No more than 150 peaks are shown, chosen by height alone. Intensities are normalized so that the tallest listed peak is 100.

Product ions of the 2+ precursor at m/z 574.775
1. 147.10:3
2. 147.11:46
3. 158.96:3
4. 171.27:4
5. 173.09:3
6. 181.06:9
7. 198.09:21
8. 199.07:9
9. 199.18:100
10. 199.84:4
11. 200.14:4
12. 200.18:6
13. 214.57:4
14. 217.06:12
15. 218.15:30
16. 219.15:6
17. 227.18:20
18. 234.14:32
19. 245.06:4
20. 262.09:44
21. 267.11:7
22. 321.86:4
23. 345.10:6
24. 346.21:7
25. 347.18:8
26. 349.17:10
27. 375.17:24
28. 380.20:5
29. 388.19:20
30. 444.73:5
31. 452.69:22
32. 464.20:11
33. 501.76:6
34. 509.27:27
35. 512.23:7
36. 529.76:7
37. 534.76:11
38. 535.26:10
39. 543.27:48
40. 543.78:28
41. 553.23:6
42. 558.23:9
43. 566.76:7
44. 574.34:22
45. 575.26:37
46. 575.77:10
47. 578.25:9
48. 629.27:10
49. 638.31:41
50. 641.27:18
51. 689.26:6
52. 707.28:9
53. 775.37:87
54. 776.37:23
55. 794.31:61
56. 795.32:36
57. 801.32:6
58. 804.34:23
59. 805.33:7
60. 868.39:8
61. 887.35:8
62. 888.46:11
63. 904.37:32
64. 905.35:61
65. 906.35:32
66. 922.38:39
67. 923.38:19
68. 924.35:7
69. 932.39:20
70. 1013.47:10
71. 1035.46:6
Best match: LIQSENDDSK [0.99]
Mods: none
Elemental formula: C46H77N13O21
Intensity explained: 42%
Source protein: Aminopeptidase (B9G79_14695, A0A1Z3NB74)
Location: 222-231
Organism: Bdellovibrio bacteriovorus
Order not fixed by the main ion series: none
Explained peaks: 147.11 (y1 +K), 234.14 (y2 +S), 349.17 (y3 +D), 464.20 (y4 +D), 578.25 (y5 +N), 707.28 (y6 +E), 794.31 (y7 +S), 922.38 (y8 +Q), 1035.46 (y9 +I), 227.18 (b2 +LI), 904.37 (y8-H2O), 905.35 (y8-NH3), 452.69 (y8-H2O^2), 199.18 (a2), 200.18 (a2 iso1), 795.32 (y7 iso1), 906.35 (y8-NH3 iso1), 923.38 (y8 iso1)
Probably co-isolated: M[+15.9949]NLHEYQAK, 2+, precursor 575.27. Ions: 218.15 (y2), 262.09 (b2), 346.21 (y3), 375.17 (b3), 509.27 (y4), 512.23 (b4), 641.27 (b5), 775.37 (y6), 804.34 (b6), 888.46 (y7), 932.39 (b7)

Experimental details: Experimental condition: organism: Bdellovibrio bacteriovorus; material: cells; extract: whole cell extract; method: Q Exactive, HCD, 120 min gradient. Protein digestion was performed with trypsin. Fragmentation technique: HCD.